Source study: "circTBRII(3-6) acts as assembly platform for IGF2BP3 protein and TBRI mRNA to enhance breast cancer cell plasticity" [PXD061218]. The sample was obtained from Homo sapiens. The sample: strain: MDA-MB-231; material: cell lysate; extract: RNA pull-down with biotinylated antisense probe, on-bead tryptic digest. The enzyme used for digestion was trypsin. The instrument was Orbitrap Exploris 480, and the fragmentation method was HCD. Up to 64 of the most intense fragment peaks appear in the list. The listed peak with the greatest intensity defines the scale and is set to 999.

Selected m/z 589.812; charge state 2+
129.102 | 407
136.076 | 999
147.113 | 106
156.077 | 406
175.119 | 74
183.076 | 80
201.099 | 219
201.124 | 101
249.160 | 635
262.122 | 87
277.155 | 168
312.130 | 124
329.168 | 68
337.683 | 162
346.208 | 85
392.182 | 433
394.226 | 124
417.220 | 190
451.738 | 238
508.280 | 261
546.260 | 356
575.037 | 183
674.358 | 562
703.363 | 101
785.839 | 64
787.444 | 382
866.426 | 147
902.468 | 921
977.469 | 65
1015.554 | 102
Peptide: YLDLKENQR
Assignment confidence: almost certain, 99%
Calculated monoisotopic mass: 1177.6091 Da
Backbone bonds with an ion: 7 of 8
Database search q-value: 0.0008
Observed mass: 1177.609 Da
Termini: one end was not made by the enzyme
Order taken from the database: N7-Q8
What each peak is: 136.076 -> Imm-Y | 175.119 -> y1 | 249.160 -> a2 | 277.155 -> b2 | 329.168 -> y5-NH3++ | 337.683 -> y5++ | 392.182 -> b3 | 394.226 -> y6++ | 417.220 -> y3 | 451.738 -> y7++ | 508.280 -> y8++ | 546.260 -> y4 | 674.358 -> y5 | 787.444 -> y6 | 902.468 -> y7 | 1015.554 -> y8